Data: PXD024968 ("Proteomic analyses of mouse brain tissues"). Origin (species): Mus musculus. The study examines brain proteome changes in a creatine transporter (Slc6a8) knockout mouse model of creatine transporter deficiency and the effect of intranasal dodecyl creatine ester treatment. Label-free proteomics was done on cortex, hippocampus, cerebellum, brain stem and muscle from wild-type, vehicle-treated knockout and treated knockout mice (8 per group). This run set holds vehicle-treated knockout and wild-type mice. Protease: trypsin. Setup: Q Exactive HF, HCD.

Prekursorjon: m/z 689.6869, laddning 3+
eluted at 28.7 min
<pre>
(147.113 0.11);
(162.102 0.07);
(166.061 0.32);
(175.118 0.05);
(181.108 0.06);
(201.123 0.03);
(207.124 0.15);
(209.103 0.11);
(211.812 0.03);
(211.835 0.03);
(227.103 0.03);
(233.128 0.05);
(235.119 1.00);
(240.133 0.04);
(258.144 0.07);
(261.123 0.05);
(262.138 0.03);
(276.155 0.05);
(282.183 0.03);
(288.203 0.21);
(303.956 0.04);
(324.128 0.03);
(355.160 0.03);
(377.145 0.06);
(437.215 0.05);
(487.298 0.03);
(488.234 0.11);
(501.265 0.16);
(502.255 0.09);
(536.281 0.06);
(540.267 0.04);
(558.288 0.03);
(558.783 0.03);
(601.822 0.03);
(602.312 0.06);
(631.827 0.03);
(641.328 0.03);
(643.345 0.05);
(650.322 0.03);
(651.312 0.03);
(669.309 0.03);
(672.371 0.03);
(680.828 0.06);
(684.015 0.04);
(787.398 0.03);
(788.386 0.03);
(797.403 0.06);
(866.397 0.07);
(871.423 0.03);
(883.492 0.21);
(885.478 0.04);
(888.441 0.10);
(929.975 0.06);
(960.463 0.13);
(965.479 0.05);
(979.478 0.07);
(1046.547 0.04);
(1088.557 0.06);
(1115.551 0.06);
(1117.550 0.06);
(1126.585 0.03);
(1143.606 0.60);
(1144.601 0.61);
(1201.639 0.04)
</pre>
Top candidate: HADLVNSELKYKETYEK
Confidence: firm
Other possibilities: none in contention
Modifications: none; Elemental formula: C92H143N23O31; Calculated mass: 2066.0320 Da; Mass error: +3.3 ppm; Intensity explained: 20%; Protein's organism: Mus musculus
Labelled peaks:
<pre>
(147.113 0.11) <y1+>;
(162.102 0.07) <unassigned>;
(166.061 0.32) <unassigned>;
(175.118 0.05) <unassigned>;
(181.108 0.06) <a2+>;
(201.123 0.03) <unassigned>;
(207.124 0.15) <unassigned>;
(209.103 0.11) <b2+>;
(211.812 0.03) <unassigned>;
(211.835 0.03) <unassigned>;
(227.103 0.03) <unassigned>;
(233.128 0.05) <unassigned>;
(235.119 1.00) <unassigned>;
(240.133 0.04) <unassigned>;
(258.144 0.07) <y2-H2O+>;
(261.123 0.05) <unassigned>;
(262.138 0.03) <unassigned>;
(276.155 0.05) <y2+>;
(282.183 0.03) <unassigned>;
(288.203 0.21) <unassigned>;
(303.956 0.04) <unassigned>;
(324.128 0.03) <b3+>;
(355.160 0.03) <unassigned>;
(377.145 0.06) <unassigned>;
(437.215 0.05) <b4+>;
(487.298 0.03) <unassigned>;
(488.234 0.11) <unassigned>;
(501.265 0.16) <unassigned>;
(502.255 0.09) <unassigned>;
(536.281 0.06) <b5+>;
(540.267 0.04) <y4+>;
(558.288 0.03) <unassigned>;
(558.783 0.03) <unassigned>;
(601.822 0.03) <unassigned>;
(602.312 0.06) <unassigned>;
(631.827 0.03) <unassigned>;
(641.328 0.03) <unassigned>;
(643.345 0.05) <unassigned>;
(650.322 0.03) <b6+>;
(651.312 0.03) <unassigned>;
(669.309 0.03) <y5+>;
(672.371 0.03) <unassigned>;
(680.828 0.06) <unassigned>;
(684.015 0.04) <prec-NH3+++>;
(787.398 0.03) <unassigned>;
(788.386 0.03) <unassigned>;
(797.403 0.06) <y6+>;
(866.397 0.07) <b8+>;
(871.423 0.03) <unassigned>;
(883.492 0.21) <unassigned>;
(885.478 0.04) <unassigned>;
(888.441 0.10) <unassigned>;
(929.975 0.06) <y15++>;
(960.463 0.13) <y7+>;
(965.479 0.05) <y16++>;
(979.478 0.07) <b9+>;
(1046.547 0.04) <unassigned>;
(1088.557 0.06) <y8+>;
(1115.551 0.06) <unassigned>;
(1117.550 0.06) <unassigned>;
(1126.585 0.03) <unassigned>;
(1143.606 0.60) <unassigned>;
(1144.601 0.61) <unassigned>;
(1201.639 0.04) <y9+>
</pre>
Likely interfering peptide: PHPYPALTPEQK, charge 2, m/z 689.36; its peaks: b2+ 235.119, y4+ 501.265, y5+ 602.312, y9+ 1046.547, y10+ 1143.606